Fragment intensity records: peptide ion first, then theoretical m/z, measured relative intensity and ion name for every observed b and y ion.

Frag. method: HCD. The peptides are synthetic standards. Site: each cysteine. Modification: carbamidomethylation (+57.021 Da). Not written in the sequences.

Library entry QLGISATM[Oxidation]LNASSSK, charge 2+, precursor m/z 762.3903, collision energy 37
#1 147.113, 240 y1
#2 234.145, 368 y2
#3 242.150, 999 b2
#4 299.171, 996 b3
#5 321.177, 468 y3
#6 408.209, 697 y4
#7 477.732, 31 y9(2+)
#8 479.246, 671 y5
#9 593.289, 795 y6
#10 698.361, 20 y14(2+)
#11 706.373, 600 y7
#12 818.408, 29 b8
#13 853.408, 200 y8
#14 954.456, 250 y9
#15 1025.493, 158 y10
#16 1112.525, 407 y11
#17 1225.609, 37 y12
#18 1282.631, 145 y13
#19 1395.715, 23 y14

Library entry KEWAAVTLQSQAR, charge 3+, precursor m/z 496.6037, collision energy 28
#1 175.119, 51 y1
#2 222.616, 4 b3(2+)
#3 231.127, 17 y4(2+)
#4 246.156, 69 y2
#5 258.145, 20 b2
#6 293.653, 18 b5(2+)
#7 295.156, 47 y5(2+)
#8 343.187, 55 b6(2+)
#9 351.698, 59 y6(2+)
#10 374.215, 94 y3
#11 393.711, 134 b7(2+)
#12 402.222, 23 y7(2+)
#13 444.224, 41 b3
#14 450.253, 6 b8(2+)
#15 461.247, 739 y4
#16 515.261, 71 b4
#17 586.298, 372 b5
#18 589.305, 999 y5
#19 685.367, 390 b6
#20 702.389, 246 y6
#21 786.414, 400 b7
#22 803.437, 188 y7
#23 899.499, 71 b8
#24 902.505, 12 y8
#25 1027.557, 13 b9

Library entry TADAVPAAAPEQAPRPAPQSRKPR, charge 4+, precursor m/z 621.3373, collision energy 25
#1 173.092, 12 b2
#2 288.119, 33 b3
#3 359.156, 100 b4
#4 458.225, 86 b5
#5 555.277, 2 b6
#6 572.320, 12 y15(3+)
#7 595.999, 12 y16(3+)
#8 619.678, 14 y17(3+)
#9 643.357, 12 y18(3+)
#10 645.381, 1 y11(2+)
#11 675.708, 999 y19(3+)
#12 708.731, 27 y20(3+)
#13 732.410, 5 y21(3+)
#14 744.929, 2 y13(2+)
#15 768.389, 2 b9
#16 770.752, 14 y22(3+)
#17 857.977, 17 y15(2+)
#18 893.495, 3 y16(2+)
#19 929.014, 5 y17(2+)
#20 964.532, 3 y18(2+)
#21 1013.059, 2 y19(2+)

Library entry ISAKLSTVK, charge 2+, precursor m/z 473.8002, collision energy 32
#1 147.113, 380 y1
#2 201.123, 182 b2
#3 246.181, 58 y2
#4 272.160, 6 b3
#5 338.224, 93 y6(2+)
#6 347.229, 41 y3
#7 351.213, 9 b7(2+)
#8 373.742, 200 y7(2+)
#9 400.255, 74 b4
#10 417.258, 999 y8(2+)
#11 434.261, 150 y4
#12 513.340, 53 b5
#13 547.345, 302 y5
#14 600.372, 56 b6
#15 675.440, 182 y6
#16 701.419, 62 b7
#17 746.477, 364 y7
#18 800.488, 41 b8
#19 833.509, 523 y8

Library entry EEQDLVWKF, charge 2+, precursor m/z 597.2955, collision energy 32
#1 166.086, 274 y1
#2 259.092, 140 b2
#3 294.181, 999 y2
#4 387.151, 49 b3
#5 480.261, 710 y3
#6 502.178, 88 b4
#7 579.329, 302 y4
#8 615.262, 104 b5
#9 692.413, 155 y5
#10 714.330, 72 b6
#11 807.440, 234 y6
#12 935.499, 165 y7

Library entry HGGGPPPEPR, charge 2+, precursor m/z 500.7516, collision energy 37
#1 175.119, 129 y1
#2 195.088, 522 b2
#3 203.595, 12 b5(2+)
#4 252.109, 69 b3
#5 272.172, 999 y2
#6 298.164, 15 y5(2+)
#7 309.131, 166 b4
#8 346.690, 18 y6(2+)
#9 375.201, 5 y7(2+)
#10 401.214, 7 y3
#11 406.183, 81 b5
#12 498.267, 72 y4
#13 503.236, 42 b6
#14 595.320, 137 y5
#15 600.289, 15 b7
#16 692.373, 201 y6
#17 729.331, 155 b8
#18 749.394, 139 y7
#19 806.416, 400 y8
#20 863.437, 970 y9